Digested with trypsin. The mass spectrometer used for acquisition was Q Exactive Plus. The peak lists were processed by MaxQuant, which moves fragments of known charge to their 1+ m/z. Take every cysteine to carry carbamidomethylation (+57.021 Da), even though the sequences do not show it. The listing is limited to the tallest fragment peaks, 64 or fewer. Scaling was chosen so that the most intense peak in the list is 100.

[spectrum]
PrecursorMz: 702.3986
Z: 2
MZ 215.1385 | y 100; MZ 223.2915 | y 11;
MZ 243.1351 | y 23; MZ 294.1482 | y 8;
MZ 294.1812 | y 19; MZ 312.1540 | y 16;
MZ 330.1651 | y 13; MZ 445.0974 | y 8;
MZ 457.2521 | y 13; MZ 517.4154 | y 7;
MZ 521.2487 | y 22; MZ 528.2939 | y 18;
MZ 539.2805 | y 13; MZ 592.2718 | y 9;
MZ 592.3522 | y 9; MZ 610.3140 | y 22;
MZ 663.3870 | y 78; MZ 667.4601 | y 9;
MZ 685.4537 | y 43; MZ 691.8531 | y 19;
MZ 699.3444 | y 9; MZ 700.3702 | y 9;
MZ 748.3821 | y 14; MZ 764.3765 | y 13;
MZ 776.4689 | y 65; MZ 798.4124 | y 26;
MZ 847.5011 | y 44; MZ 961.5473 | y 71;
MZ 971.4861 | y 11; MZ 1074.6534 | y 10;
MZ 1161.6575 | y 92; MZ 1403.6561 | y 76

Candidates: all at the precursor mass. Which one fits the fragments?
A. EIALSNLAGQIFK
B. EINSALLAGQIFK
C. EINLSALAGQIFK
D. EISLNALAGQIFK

Which one? D, EISLNALAGQIFK.

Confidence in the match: secure, 99%
Peaks accounted for:
294.1812  y2
592.3522  y5
663.3870  y6
776.4689  y7
847.5011  y8
961.5473  y9
1161.6575  y11
243.1351  b2
330.1651  b3
312.1540  b3-H2O
539.2805  b5-H2O
610.3140  b6-H2O
215.1385  a2